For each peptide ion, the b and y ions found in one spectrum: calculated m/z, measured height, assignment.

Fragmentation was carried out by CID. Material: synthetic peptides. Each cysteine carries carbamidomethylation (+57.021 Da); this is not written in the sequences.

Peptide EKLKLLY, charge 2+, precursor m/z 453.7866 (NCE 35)
182.081;100 (y1)
258.145;4 (b2)
268.676;2 (y4^2)
295.165;15 (y2)
325.218;4 (y5^2)
363.250;7 (b6^2)
371.229;10 (b3)
389.265;43 (y6^2)
408.249;10 (y3)
499.324;5 (b4)
536.344;39 (y4)
612.408;7 (b5)
649.428;76 (y5)
725.492;49 (b6)

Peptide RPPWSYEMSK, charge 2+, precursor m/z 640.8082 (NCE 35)
234.145;27 (y2)
254.161;7 (b2)
312.666;5 (b5^2)
329.149;3 (y5^2)
365.185;36 (y3)
372.665;3 (y6^2)
394.198;2 (b6^2)
458.719;17 (b7^2)
465.705;4 (y7^2)
494.228;12 (y4)
514.231;39 (y8^2)
524.239;12 (b8^2)
537.293;14 (b4)
562.758;20 (y9^2)
567.755;22 (b9^2)
624.325;35 (b5)
657.291;3 (y5)
744.323;11 (y6)
787.389;25 (b6)
916.431;100 (b7)
930.403;5 (y7)
1027.455;12 (y8)
1047.472;78 (b8)
1124.508;33 (y9)
1134.504;56 (b9)

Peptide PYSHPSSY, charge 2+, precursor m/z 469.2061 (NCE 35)
182.081;35 (y1)
243.111;1 (b4^2)
261.123;8 (b2)
269.113;23 (y2)
291.637;1 (b5^2)
335.153;12 (b6^2)
339.148;23 (y6^2)
348.155;3 (b3)
356.145;8 (y3)
378.669;56 (b7^2)
420.680;9 (y7^2)
453.198;100 (y4)
485.214;60 (b4)
582.267;4 (b5)
590.257;1 (y5)
669.299;17 (b6)
677.289;31 (y6)
756.331;23 (b7)
840.352;20 (y7)

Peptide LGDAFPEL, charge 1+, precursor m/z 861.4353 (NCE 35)
286.140;4 (b3)
357.177;2 (b4)
358.197;100 (y3)
504.245;50 (b5)
505.266;19 (y4)
601.298;7 (b6)
730.341;20 (b7)
748.351;2 (y7)

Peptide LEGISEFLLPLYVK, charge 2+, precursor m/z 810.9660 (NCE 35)
243.134;39 (b2)
246.181;2 (y2)
300.155;9 (b3)
409.245;15 (y3)
413.239;7 (b4)
423.278;7 (y7^2)
496.813;7 (y8^2)
500.271;7 (b5)
522.329;9 (y4)
561.334;2 (y9^2)
604.850;9 (y10^2)
619.381;100 (y5)
629.314;17 (b6)
661.392;13 (y11^2)
689.903;7 (y12^2)
732.465;72 (y6)
754.424;54 (y13^2)
776.383;22 (b7)
845.549;35 (y7)
889.467;33 (b8)
992.618;43 (y8)
1002.551;43 (b9)
1099.603;4 (b10)
1121.661;17 (y9)
1208.693;63 (y10)
1212.688;7 (b11)
1321.777;4 (y11)
1375.751;7 (b12)
1378.798;26 (y12)
1474.819;11 (b13)